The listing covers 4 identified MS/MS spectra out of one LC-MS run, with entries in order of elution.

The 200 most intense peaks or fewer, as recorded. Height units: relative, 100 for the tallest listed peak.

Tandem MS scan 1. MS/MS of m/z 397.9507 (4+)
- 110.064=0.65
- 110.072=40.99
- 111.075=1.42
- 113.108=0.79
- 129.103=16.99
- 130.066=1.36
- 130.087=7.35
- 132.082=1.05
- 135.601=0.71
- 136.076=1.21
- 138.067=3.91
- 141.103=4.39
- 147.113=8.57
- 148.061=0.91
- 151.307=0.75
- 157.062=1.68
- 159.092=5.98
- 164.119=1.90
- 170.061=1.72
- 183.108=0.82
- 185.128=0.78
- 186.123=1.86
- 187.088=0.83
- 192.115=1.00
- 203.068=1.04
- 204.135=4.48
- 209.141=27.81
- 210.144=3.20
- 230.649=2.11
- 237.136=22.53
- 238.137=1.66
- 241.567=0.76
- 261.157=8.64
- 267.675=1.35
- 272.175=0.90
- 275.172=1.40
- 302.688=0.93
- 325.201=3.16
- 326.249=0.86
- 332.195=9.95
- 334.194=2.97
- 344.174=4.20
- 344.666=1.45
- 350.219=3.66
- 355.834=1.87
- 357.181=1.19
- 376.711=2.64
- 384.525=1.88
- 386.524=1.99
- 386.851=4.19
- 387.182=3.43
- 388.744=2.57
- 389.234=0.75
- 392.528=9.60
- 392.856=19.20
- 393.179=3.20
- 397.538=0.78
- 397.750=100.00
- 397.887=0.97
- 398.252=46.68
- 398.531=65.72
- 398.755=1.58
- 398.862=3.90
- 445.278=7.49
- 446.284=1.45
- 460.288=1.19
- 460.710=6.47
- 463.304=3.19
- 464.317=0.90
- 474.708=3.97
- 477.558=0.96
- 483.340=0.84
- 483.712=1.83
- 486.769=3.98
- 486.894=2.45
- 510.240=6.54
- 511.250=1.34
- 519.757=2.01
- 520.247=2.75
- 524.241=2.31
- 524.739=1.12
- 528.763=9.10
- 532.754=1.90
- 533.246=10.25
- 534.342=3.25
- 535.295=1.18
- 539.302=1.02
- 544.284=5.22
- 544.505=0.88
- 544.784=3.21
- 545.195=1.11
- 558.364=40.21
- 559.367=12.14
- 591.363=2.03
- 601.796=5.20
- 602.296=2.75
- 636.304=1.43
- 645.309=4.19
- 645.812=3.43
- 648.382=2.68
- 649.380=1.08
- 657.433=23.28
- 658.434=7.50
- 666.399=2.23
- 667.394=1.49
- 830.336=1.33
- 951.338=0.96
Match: IWSDDGRPSDGKGAK
Reliability: very likely
Formula: C67H105N21O24
Calculated monoisotopic mass: 1587.7641 Da
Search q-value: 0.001
Source protein: Uncharacterized protein (C3Y92_02595, A0A4P6HHE6)
Residues whose order the peaks leave open: I1-W2, G6-D10, G11-K12, G13-A14
Fragment assignments:
  129.103 y1-H2O
  147.113 y1
  130.087 y1-NH3
  159.092 immonium W
  544.284 y11 2+
  601.796 y12 2+
  645.309 y13 2+
  486.769 y10 2+
  645.812 y13 2+ 13C
  544.784 y11 2+ 13C
  602.296 y12 2+ 13C
  230.649 y5 2+
  636.304 y13-H2O 2+
  275.172 y3
  460.288 y5
  272.175 a2
Further peaks fit a co-eluting peptide: HVLLAGGK, charge 2, m/z 397.75; its peaks: y2 204.135, b2 237.136, y3 261.157, y4 332.195, b3 350.219, y5 445.278, b4 463.304, b5 534.342, y6 558.364, b6 591.363, b7 648.382, y7 657.433

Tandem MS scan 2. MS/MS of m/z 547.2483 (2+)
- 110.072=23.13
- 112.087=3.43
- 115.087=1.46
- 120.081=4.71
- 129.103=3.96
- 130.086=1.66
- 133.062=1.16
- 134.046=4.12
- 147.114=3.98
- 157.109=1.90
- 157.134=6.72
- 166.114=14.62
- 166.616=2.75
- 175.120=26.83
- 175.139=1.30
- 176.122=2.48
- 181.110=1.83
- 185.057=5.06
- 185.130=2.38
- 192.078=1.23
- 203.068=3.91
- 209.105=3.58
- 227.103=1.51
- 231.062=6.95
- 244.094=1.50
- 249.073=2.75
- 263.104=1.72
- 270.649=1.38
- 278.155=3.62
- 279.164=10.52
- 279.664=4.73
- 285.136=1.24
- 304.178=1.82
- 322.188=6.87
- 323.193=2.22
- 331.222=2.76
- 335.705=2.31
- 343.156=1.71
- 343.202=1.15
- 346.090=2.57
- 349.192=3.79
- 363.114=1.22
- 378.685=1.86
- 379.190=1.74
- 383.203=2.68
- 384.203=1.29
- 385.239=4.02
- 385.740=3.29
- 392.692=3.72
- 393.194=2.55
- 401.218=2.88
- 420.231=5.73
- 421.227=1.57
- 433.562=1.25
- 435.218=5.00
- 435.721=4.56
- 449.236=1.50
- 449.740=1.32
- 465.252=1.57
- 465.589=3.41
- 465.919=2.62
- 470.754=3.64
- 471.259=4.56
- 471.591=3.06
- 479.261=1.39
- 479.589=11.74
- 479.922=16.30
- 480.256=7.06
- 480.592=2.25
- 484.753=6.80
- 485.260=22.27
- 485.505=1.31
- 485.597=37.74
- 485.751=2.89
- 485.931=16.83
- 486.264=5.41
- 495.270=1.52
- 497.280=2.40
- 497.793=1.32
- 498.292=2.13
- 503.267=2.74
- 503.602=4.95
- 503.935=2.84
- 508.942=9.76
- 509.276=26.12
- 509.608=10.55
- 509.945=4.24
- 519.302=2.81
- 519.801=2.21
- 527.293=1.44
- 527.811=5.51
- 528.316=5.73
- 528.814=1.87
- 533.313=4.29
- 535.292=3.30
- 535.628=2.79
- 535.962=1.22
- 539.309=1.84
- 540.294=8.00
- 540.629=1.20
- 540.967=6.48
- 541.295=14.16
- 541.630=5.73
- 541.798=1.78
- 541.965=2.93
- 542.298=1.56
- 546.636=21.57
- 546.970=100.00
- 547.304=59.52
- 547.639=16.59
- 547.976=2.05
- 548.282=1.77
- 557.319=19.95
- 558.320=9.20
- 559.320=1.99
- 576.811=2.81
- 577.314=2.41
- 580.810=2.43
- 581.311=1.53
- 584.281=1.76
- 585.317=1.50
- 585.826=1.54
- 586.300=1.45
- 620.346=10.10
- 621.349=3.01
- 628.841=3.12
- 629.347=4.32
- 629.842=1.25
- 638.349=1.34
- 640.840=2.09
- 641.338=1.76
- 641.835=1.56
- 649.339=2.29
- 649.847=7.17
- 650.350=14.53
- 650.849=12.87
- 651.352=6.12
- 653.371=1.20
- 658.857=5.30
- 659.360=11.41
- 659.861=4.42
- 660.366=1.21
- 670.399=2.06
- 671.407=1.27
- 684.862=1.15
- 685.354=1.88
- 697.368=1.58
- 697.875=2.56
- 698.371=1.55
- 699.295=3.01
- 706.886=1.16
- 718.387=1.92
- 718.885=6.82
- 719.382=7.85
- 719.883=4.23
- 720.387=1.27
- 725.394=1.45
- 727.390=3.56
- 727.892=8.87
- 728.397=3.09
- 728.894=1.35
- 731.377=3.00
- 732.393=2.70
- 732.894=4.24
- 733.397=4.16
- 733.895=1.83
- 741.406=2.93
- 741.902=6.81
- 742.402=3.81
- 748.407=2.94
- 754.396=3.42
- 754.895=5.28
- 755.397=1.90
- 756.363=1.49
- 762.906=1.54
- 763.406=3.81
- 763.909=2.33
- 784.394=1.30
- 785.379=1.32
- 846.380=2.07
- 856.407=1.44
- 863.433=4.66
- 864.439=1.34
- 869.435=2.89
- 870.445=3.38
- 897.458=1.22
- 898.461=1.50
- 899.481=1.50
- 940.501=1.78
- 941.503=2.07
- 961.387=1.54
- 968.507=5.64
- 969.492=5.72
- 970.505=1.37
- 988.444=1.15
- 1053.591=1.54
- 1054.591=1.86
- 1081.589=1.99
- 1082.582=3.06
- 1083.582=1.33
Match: DDDQSIAAMK
Reliability: very likely
Formula: C43H72N12O19S
Calculated monoisotopic mass: 1092.4757 Da
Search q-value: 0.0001
Source protein: Branched-chain amino acid ABC transporter substrate-binding protein (C3Y92_19645, A0A4P6HPU2)
Residues whose order the peaks leave open: none
Fragment assignments:
  620.346 y6
  231.062 b2
  420.231 y4
  863.433 y8
  533.313 y5
  147.114 y1
  129.103 y1-H2O
  203.068 a2
  349.192 y3
  278.155 y2
  621.349 y6 13C
  731.377 y7-NH3
  748.407 y7
  346.090 b3
  130.086 y1-NH3
  864.439 y8 13C
Further peaks fit a co-eluting peptide: LAHFDREVIPERR, charge 3, m/z 546.64; its peaks: y1 175.120, b2 185.130, b3 322.188, y2 331.222, y4 557.319, y5 670.399, b7 869.435, b9 1081.589

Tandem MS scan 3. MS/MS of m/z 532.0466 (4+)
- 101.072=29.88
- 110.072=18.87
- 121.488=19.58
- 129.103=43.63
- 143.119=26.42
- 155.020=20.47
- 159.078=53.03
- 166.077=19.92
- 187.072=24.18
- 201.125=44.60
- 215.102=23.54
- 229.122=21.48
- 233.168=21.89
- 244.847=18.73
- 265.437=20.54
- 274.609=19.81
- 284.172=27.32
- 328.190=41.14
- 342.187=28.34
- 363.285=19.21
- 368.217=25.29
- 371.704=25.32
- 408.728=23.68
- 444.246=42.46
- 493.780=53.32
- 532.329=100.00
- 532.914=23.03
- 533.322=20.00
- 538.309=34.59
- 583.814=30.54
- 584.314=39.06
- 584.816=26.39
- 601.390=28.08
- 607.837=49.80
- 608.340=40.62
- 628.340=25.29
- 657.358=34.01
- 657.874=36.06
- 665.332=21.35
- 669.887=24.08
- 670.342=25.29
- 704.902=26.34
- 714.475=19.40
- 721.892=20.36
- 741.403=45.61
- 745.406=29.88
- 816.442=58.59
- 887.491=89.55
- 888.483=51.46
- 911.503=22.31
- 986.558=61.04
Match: IPMLTQGAVDIVAATMTHKK
Reliability: very likely
Formula: C93H161N25O27S2
Calculated monoisotopic mass: 2124.1435 Da
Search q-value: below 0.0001
Source protein: Amino acid ABC transporter substrate-binding protein (C3Y92_19265, A0A4P6HPM8)
Residues whose order the peaks leave open: I1-M3, L4-G7, D10-I11, T15-K20
Fragment assignments:
  887.491 y8
  986.558 y9
  816.442 y7
  493.780 y9 2+
  607.837 y11 2+
  741.403 b7
  129.103 y1-H2O
  444.246 y8 2+
  328.190 int VDI
  608.340 y11 2+ 13C
  538.309 b5-H2O
  657.358 y12 2+
  101.072 immonium Q
  745.406 y6
  342.187 b3
  408.728 y7 2+
  911.503 b9
  110.072 immonium H

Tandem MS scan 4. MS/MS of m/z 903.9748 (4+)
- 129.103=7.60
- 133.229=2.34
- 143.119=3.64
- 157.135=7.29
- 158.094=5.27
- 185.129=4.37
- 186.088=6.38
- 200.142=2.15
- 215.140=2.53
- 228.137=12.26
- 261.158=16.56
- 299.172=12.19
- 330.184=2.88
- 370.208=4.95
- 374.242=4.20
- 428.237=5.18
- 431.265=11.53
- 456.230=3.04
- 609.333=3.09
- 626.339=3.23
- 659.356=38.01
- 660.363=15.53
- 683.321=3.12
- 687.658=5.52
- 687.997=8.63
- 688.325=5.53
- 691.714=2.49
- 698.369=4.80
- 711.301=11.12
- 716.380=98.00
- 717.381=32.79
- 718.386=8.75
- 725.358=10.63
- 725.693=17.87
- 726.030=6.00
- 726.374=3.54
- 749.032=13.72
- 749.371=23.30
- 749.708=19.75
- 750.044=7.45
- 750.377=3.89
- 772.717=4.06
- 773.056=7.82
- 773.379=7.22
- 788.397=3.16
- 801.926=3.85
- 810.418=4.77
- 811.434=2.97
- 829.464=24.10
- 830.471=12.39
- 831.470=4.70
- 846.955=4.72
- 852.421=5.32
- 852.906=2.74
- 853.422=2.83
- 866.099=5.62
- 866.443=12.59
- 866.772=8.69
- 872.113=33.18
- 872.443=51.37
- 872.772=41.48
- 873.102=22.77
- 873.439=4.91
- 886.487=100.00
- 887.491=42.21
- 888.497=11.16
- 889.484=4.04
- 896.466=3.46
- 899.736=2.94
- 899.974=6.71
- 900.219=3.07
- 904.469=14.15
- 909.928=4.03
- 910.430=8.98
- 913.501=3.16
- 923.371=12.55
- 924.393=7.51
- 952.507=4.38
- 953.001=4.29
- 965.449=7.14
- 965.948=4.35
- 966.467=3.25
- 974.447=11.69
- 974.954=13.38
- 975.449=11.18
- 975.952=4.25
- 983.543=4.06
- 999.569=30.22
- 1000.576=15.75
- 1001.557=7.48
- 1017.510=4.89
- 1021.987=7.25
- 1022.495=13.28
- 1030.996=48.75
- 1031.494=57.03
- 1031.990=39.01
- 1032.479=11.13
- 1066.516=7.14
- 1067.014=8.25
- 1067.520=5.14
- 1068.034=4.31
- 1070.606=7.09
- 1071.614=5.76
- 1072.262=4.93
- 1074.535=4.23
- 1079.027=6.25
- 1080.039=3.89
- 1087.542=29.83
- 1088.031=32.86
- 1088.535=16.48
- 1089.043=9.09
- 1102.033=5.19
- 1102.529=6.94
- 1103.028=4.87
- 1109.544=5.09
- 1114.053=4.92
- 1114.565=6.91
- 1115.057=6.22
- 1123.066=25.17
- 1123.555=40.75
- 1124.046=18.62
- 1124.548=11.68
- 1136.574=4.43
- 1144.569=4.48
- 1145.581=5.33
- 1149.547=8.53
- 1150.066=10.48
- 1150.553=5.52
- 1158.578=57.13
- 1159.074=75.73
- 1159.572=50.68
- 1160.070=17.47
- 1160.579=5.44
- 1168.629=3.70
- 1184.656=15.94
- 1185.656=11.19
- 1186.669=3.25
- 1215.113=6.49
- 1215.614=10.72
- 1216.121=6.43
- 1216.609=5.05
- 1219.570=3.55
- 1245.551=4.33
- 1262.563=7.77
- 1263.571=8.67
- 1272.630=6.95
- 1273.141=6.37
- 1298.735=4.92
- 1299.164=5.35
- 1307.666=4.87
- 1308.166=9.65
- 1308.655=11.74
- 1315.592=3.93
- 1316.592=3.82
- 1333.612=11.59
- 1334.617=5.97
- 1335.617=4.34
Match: ELDDTHPDPEIAKLEDELLAAINALGIGPMGLGGK
Reliability: near certain
Formula: C158H258N40O54S
Calculated monoisotopic mass: 3611.8393 Da
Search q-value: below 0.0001
Source protein: Fumarate hydratase (C3Y92_04755, A0A4P6HYZ6)
Residues whose order the peaks leave open: E1-H6, P7-D8, P9-I11, K13-E15, P29-M30, G33-K35
Fragment assignments:
  886.487 y10
  716.380 y8
  1159.074 b21 2+ 13C
  1158.578 b21 2+
  1031.494 b18 2+ 13C
  872.443 b24 3+ 13C
  1159.572 b21 2+ 13C2
  1030.996 b18 2+
  887.491 y10 13C
  872.772 b24 3+ 13C2
  1031.990 b18 2+ 13C2
  659.356 y7
  872.113 b24 3+
  717.381 y8 13C
  999.569 y11
  1087.542 b19 2+
  1123.066 b20 2+
  829.464 y9
  749.371 b20 3+ 13C
  873.102 b24 3+ 13C3
  749.708 b20 3+ 13C2
  725.693 b19 3+ 13C
  1160.070 b21 2+ 13C3
  261.158 y3
  1184.656 y13
  1000.576 y11 13C
  660.363 y7 13C
  749.032 b20 3+
  974.954 b17 2+ 13C
  1022.495 b18-NH3 2+
  923.371 b8
  830.471 y9 13C
  228.137 int IN
  299.172 int AIN
  974.447 b17 2+
  1333.612 b12
  431.265 y5
  1185.656 y13 13C
  975.449 b17 2+ 13C2
  888.497 y10 13C2
  711.301 b6
  1215.614 b22 2+ 13C
  725.358 b19 3+
  1150.066 b21-NH3 2+
  1308.166 b24 2+ 13C
  718.386 y8 13C2
  1263.571 b11 13C
  687.997 b18 3+ 13C
  1149.547 b21-H2O 2+
  773.056 b21 3+ 13C
  1262.563 b11
  129.103 y1-H2O
  750.044 b20 3+ 13C3
  157.135 int IA-CO
  1021.987 b18-H2O 2+
  965.449 b17-H2O 2+
  1070.606 y12
  1215.113 b22 2+
  1216.121 b22 2+ 13C2
  186.088 int NA
  1079.027 b19-NH3 2+
  726.030 b19 3+ 13C2
  1334.617 b12 13C
  1071.614 y12 13C
  688.325 b18 3+ 13C2
  687.658 b18 3+
  1299.164 b24-NH3 2+
  852.421 b15 2+
  158.094 int NA-CO
  370.208 int AAIN
  1114.053 b20-H2O 2+
  1307.666 b24 2+
  810.418 b22 3+
  831.470 y9 13C2
  185.129 int IA
  965.948 b17-H2O 2+ 13C
  1335.617 b12 13C2
  975.952 b17 2+ 13C3
  374.242 y4
  772.717 b21 3+
  909.928 b16 2+
  1315.592 b12-H2O
  1316.592 b12-H2O 13C
  1186.669 y13 13C2
  456.230 int PMGLG
  330.184 y7 2+
  215.140 a2
  200.142 int AK

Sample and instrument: Conditions of this sample: material: cells; genotype: wild type; treatment: electron donor: methanol; dose: 20 mM; medium: sulfate basal medium with cobalt and vitamin B12; time: mid-exponential phase. enzyme=trypsin. Acquired on Orbitrap Exploris 480 with HCD.